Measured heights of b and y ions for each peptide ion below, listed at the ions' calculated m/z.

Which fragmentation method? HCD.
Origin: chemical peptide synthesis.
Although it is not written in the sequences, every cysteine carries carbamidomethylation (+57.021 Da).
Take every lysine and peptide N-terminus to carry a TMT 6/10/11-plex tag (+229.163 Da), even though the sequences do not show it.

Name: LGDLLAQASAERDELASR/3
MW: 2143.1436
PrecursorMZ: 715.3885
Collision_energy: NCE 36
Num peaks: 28
175.119 91 y1
262.151 14 y2
333.188 12 y3
343.254 55 b1
400.276 13 b2
423.725 32 y7++
446.272 38 y4
515.303 98 b3
523.765 5 y9++
567.281 6 y10++
575.315 63 y5
602.799 10 y11++
628.387 93 b4
690.342 26 y6
702.347 8 y13++
727.912 7 b12++
741.471 76 b5
758.889 7 y14++
785.425 44 b13++
812.508 63 b6
815.431 100 y15++
849.947 46 b14++
901.456 55 y17++
906.489 23 b15++
940.567 21 b7
942.007 24 b16++
985.523 53 b17++
1011.604 9 b8

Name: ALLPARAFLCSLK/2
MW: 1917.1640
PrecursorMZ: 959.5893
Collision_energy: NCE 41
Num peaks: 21
301.207 57 b1
376.276 43 y1
414.291 100 b2
489.360 14 y2
527.375 85 b3
576.392 15 y3
695.465 7 b5
696.405 11 y10++
715.413 5 b11++
736.422 22 y4
849.507 11 y5
851.566 10 b6
996.575 14 y6
1067.612 17 y7
1069.672 3 b8
1182.756 6 b9
1391.803 32 y10
1429.819 6 b11
1504.887 10 y11
1542.903 7 b12
1617.971 7 y12

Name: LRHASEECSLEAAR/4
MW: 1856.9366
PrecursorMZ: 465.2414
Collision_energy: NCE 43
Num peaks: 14
175.119 72 y1
246.156 20 y2
308.514 10 b6+++
317.193 51 y3
351.528 12 b7+++
397.745 5 b5++
404.871 6 b8+++
446.236 100 y4
462.267 29 b6++
526.788 41 b7++
559.320 14 y5
606.803 9 b8++
646.352 7 y6
650.319 6 b9++

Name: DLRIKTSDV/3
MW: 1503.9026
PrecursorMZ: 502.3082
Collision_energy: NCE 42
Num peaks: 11
118.086 7 y1
233.113 9 y2
307.695 12 b3++
345.197 100 b1
458.281 15 b2
524.322 2 y7++
580.864 51 y8++
614.382 3 b3
727.466 4 b4
778.451 4 y5
891.535 3 y6

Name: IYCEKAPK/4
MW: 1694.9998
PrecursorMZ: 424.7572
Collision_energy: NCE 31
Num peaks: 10
237.168 18 y2++
376.276 41 y1
451.315 41 y4++
473.328 100 y2
506.318 59 b2
515.837 21 y5++
544.366 12 y3
576.828 7 b5++
595.852 66 y6++
612.347 7 b6++

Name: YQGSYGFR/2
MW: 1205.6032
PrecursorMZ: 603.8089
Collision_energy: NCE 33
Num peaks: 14
175.119 99 y1
322.187 6 y2
379.209 8 y3
393.234 57 b1
521.292 32 b2
542.272 8 y4
578.314 17 b3
629.304 7 y5
665.346 58 b4
686.326 35 y6
814.384 55 y7
828.409 41 b5
885.430 100 b6
1032.499 45 b7

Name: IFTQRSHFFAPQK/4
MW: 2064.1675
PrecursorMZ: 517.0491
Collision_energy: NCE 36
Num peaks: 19
301.197 41 y3++
336.716 2 y4++
343.254 4 b1
367.212 6 b7+++
376.276 40 y1
416.235 6 b8+++
438.269 3 b5++
465.257 3 b9+++
481.785 5 b6++
490.323 3 b2
504.334 35 y2
550.314 100 b7++
591.370 1 b3
601.387 53 y3
623.848 56 b8++
672.424 7 y4
697.383 33 b9++
732.901 21 b10++
819.493 1 y5

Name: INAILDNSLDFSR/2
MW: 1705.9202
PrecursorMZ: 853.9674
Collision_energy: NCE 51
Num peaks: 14
175.119 78 y1
262.151 16 y2
343.254 53 b1
409.219 60 y3
457.297 100 b2
524.246 4 y4
528.334 81 b3
637.330 2 y5
641.418 30 b4
724.362 2 y6
754.502 5 b5
838.405 7 y7
869.529 9 b6
983.572 1 b7

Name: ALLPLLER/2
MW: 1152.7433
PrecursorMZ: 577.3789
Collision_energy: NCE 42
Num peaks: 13
175.119 66 y1
301.207 41 b1
304.162 6 y2
414.291 51 b2
417.246 4 y3
527.375 100 b3
530.330 2 y4
624.428 8 b4
627.382 24 y5
737.512 26 b5
740.466 9 y6
850.596 4 b6
853.551 9 y7

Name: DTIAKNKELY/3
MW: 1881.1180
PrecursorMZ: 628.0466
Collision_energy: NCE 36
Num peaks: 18
182.081 9 y1
345.197 88 b1
446.245 54 b2
494.316 18 b5++
551.337 16 b6++
559.329 47 b3
626.887 21 y6++
630.366 44 b4
662.405 47 y7++
718.948 30 y8++
769.471 100 y9++
781.466 67 y4
794.487 7 b8++
895.509 46 y5
987.624 7 b5
1101.667 5 b6
1252.767 7 y6
1323.804 11 y7

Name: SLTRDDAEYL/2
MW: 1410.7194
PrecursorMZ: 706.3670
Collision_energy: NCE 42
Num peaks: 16
132.102 9 y1
295.165 18 y2
317.202 24 b1
401.735 29 b5++
430.286 32 b2
459.248 100 b6++
494.767 8 b7++
531.334 26 b3
559.288 26 b8++
640.820 5 b9++
802.462 2 b5
917.489 8 b6
982.448 3 y8
988.526 2 b7
1095.532 4 y9
1117.569 4 b8